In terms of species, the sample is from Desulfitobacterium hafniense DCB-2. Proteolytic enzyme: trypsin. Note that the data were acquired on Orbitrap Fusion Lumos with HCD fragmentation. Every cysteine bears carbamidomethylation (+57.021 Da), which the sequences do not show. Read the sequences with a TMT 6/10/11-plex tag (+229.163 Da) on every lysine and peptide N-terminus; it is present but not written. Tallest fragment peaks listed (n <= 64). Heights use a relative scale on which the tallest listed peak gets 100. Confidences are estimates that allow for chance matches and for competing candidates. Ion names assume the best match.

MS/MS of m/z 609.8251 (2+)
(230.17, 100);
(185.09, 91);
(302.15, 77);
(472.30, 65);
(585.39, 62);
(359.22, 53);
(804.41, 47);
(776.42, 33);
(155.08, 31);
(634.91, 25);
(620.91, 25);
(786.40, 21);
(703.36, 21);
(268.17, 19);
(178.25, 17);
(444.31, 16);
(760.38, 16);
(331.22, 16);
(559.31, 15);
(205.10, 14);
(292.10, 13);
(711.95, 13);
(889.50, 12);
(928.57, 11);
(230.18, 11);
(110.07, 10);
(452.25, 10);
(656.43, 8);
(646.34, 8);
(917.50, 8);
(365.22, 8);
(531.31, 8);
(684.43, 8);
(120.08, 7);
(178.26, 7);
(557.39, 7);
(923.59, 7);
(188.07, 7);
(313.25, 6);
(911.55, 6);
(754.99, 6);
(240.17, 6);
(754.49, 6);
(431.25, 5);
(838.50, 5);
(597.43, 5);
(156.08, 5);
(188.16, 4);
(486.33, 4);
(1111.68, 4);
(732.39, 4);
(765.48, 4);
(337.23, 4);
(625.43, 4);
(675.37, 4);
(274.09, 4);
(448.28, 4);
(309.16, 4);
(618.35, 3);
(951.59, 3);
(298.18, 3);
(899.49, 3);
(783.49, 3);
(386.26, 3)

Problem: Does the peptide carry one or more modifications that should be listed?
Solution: No, nothing to report.

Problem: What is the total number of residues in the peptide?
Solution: 10 amino acid residues.

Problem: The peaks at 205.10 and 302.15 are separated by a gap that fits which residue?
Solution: Peak-to-peak difference 97.05; matches proline (P), residue mass 97.05.

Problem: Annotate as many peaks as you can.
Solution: 205.10 = y1, 302.15 = y2, 431.25 = b3, 559.31 = b4, 646.34 = b5, 703.36 = b6, 804.41 = b7, 917.50 = b8, 786.40 = b7-H2O, 899.49 = b8-H2O, 531.31 = a4, 618.35 = a5, 675.37 = a6, 776.42 = a7, 889.50 = a8, 230.17 = whole tag

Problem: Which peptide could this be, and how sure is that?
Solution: SGGQSGTIPW
Reliability: very high, 99%